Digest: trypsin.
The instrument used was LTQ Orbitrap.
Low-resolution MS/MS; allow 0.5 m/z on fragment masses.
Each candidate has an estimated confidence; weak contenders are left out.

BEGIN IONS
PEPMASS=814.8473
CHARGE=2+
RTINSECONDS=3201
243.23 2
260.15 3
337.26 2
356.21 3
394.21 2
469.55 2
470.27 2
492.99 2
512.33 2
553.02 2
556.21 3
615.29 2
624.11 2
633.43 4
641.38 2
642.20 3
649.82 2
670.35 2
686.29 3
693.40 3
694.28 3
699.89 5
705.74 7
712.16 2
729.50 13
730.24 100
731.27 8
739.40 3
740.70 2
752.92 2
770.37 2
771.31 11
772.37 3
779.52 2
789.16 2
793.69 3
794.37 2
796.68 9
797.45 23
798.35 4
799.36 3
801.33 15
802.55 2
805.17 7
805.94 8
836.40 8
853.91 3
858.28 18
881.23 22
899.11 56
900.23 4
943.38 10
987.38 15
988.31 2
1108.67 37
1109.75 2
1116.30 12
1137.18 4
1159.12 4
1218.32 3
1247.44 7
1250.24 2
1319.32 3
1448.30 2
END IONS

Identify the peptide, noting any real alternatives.
#1 AFYMEEGAPYC[Carbamidomethyl]ER[Label:13C(6)] (0.99)

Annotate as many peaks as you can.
[(470.27, "y3"), (624.11, "b5-18"), (642.20, "b5"), (705.74, "y11^2"), (712.16, "y5-18"), (730.24, "y5"), (731.27, "y5 M+1"), (771.31, "b6"), (772.37, "b6 M+1"), (801.33, "y6"), (805.94, "precursor-18^2"), (858.28, "y7"), (881.23, "b8-18"), (899.11, "b8"), (900.23, "b8 M+1"), (987.38, "y8"), (988.31, "y8 M+1"), (1116.30, "y9"), (1247.44, "y10"), (1319.32, "b11"), (1448.30, "b12")]

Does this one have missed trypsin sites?
No, none.

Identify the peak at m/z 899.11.
mz=899.11; ion=b8; description=the first 8 residues (AFYMEEGA), charge 1+

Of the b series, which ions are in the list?
b5, b6, b8, b11 and b12.